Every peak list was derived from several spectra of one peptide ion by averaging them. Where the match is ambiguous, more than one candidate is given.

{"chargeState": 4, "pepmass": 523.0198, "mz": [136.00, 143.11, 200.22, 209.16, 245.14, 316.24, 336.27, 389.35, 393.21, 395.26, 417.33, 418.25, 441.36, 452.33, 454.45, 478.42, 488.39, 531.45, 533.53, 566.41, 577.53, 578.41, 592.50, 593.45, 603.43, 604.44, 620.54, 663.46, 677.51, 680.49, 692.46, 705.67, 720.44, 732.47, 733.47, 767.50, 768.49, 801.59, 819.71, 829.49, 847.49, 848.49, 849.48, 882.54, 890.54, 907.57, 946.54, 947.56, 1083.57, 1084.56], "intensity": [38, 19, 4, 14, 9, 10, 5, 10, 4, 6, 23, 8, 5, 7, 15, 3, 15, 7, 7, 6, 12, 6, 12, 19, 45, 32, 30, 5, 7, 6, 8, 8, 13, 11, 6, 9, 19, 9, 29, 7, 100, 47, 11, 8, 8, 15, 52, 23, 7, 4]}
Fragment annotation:
452.33: y4
566.41: y5
680.49: y6
907.57: y9
454.45: y9^2
336.27: y10^3
801.59: y15^2
417.33: b3
209.16: b3^2
488.39: b4
603.43: b5
732.47: b6
847.49: b7
946.54: b8
1083.57: b9
620.54: b11^2
705.67: b13^2
819.71: b15^2
200.22: y2-H2O
663.46: y6-NH3
720.44: y7-NH3
890.54: y9-NH3
829.49: b7-H2O
533.53: b9-H2O^2
389.35: a3
418.25: b3+i
733.47: b6+i
848.49: b7+i
947.56: b8+i
1084.56: b9+i
Leading candidate: RFIADEDVHVGIGNNHPAK
How sure: very high, 99%
Other contenders: none in contention
Formula: C91H141N29O28
Calculated monoisotopic mass: 2088.0501 Da
Explained intensity: 69%
Order not shown by the fragments: R1-I3, I12-G13, H16-K19

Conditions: Derived from Zea mays. Fragmentation by HCD. The fragment scans are low resolution (about ±0.5 m/z).